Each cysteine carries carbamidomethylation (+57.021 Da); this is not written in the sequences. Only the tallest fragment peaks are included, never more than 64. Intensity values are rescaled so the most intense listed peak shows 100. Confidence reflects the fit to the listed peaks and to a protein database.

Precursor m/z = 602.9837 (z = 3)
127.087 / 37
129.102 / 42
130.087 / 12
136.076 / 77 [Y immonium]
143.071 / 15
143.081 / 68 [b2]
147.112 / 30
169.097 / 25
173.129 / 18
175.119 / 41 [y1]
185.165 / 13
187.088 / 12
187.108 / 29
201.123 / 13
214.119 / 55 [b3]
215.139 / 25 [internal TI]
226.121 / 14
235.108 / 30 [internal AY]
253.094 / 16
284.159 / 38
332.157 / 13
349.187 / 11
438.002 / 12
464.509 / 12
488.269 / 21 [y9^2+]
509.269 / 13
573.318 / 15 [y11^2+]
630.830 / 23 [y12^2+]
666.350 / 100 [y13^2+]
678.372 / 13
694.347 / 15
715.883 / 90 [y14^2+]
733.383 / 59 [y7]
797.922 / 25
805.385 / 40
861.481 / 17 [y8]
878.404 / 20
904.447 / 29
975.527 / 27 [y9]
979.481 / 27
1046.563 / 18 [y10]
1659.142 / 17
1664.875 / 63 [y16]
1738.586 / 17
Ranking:
  AAAYVADVANKGETIASR: 99%
Formula: C77H127N23O27
Monoisotopic mass: 1805.9272 Da
Mass error: +1.2 ppm
Share of listed intensity explained: 56%
Cleavages seen: 11 of 17
Neutral mass: 1805.929 Da

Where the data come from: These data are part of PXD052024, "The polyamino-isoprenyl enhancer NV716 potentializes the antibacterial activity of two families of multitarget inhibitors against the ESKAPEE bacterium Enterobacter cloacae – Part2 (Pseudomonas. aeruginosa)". Organism of origin: Pseudomonas aeruginosa BWHPSA046. Sample conditions: strain: PAO1; material: total cell lysate; extract: streptavidin enrichment of desthiobiotin-clicked proteins. Digested with trypsin. The mass spectrometer was Q Exactive Plus. Fragment peaks have been charge-reduced to 1+ wherever their charge could be determined.